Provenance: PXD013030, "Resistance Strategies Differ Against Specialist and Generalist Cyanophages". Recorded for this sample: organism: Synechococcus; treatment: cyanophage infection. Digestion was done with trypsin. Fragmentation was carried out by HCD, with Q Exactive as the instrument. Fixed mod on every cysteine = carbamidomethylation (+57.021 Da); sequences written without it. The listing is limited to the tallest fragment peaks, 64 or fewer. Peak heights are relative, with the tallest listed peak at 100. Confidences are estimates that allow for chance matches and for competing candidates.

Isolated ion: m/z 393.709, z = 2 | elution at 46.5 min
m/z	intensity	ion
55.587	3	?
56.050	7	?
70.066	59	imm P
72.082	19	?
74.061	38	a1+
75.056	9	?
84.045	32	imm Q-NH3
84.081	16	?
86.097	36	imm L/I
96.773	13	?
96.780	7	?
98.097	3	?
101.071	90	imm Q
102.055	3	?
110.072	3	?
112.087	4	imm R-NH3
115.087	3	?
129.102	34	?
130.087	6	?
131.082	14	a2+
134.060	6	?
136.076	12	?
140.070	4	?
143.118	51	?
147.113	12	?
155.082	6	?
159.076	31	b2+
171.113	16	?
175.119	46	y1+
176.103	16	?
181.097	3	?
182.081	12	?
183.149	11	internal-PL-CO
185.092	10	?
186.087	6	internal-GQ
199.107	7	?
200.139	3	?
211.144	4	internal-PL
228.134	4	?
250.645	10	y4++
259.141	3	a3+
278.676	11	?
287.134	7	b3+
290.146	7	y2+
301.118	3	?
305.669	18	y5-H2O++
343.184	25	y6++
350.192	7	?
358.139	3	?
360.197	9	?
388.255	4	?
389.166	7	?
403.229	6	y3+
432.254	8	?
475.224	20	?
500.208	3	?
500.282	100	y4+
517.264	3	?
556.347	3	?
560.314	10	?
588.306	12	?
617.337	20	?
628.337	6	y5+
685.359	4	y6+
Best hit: TGQPLDR
Confidence: high
Chemical formula: C32H55N11O12
Theoretical neutral mass: 785.4032 Da
Intensity explained: 57%
Bonds covered: 6 of 6
Measured neutral mass: 785.403 Da
Order taken from the database: none